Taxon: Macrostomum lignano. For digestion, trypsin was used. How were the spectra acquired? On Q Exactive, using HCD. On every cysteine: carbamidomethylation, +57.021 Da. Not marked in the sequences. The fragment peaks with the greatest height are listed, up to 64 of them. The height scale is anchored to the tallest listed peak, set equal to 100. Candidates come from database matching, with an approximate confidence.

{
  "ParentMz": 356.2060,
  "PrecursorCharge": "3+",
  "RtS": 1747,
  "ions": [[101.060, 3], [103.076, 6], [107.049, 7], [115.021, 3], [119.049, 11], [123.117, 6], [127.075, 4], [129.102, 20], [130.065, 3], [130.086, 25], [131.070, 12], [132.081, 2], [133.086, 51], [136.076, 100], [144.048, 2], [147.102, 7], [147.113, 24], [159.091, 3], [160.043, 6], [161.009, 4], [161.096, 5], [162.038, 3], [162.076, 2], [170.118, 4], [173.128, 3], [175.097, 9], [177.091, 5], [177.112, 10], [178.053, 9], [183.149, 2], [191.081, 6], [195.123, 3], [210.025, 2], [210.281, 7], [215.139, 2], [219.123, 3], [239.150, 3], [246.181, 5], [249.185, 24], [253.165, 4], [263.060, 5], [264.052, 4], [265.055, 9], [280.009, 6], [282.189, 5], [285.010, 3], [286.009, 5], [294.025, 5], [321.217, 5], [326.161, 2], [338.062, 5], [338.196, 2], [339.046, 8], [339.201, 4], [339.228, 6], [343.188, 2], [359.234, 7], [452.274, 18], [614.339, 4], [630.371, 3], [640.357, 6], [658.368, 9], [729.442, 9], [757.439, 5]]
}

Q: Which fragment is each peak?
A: 129.102 -> y1-18, 130.086 -> y1-17, 136.076 -> imm Y, 147.113 -> y1, 159.091 -> imm W, 246.181 -> y2, 359.234 -> y6(2+), 452.274 -> y7(2+)

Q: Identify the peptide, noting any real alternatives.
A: YWRLTTVK (95%)